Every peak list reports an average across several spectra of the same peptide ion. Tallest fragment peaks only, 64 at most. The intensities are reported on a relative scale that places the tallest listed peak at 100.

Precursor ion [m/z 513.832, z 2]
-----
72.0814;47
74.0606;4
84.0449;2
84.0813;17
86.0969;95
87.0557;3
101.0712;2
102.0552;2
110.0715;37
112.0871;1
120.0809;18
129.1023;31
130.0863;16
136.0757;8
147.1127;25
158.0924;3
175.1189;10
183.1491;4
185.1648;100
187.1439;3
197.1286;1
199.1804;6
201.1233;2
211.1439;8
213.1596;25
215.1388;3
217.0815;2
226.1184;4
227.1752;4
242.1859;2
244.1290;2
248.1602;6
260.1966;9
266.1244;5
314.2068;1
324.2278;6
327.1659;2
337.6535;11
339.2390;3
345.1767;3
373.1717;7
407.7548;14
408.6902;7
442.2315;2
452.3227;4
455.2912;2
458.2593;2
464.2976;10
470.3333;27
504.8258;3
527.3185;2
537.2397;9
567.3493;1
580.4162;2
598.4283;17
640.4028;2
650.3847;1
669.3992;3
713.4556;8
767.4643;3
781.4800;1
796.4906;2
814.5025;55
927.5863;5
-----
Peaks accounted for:
m/z 147.1127: y1
m/z 260.1966: y2
m/z 470.3333: y4
m/z 598.4283: y5
m/z 713.4556: y6
m/z 814.5025: y7
m/z 407.7548: y7^2
m/z 927.5863: y8
m/z 464.2976: y8^2
m/z 213.1596: b2
m/z 314.2068: b3
m/z 767.4643: b7
m/z 129.1023: y1-18
m/z 130.0863: y1-17
m/z 242.1859: y2-18
m/z 452.3227: y4-18
m/z 796.4906: y7-18
m/z 455.2912: y8-18^2
m/z 185.1648: a2
m/z 504.8258: prec-18^2
m/z 183.1491: int PI-28
m/z 187.1439: int IT-28
m/z 197.1286: int IT-18
m/z 199.1804: int II-28
m/z 211.1439: int PI
m/z 215.1388: int IT
m/z 217.0815: int TD
m/z 227.1752: int II
m/z 244.1290: int DK
m/z 324.2278: int PII
m/z 327.1659: int TDK-18
m/z 339.2390: int KPI
m/z 345.1767: int TDK
m/z 442.2315: int TDKP
m/z 458.2593: int ITDK
m/z 72.0814: imm V
m/z 74.0606: imm T
m/z 84.0813: imm K-17
m/z 86.0969: imm L/I
Call: VITDKPIIK (prob. 0.99)
Modified residues: none
Calculated monoisotopic mass: 1025.6485 Da
Protein match: Hydrogenase-1 small chain (hyaA, P69739)
Stretches of unproven order: P6-I7

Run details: Sample species: Escherichia coli. Fragmentation type: HCD.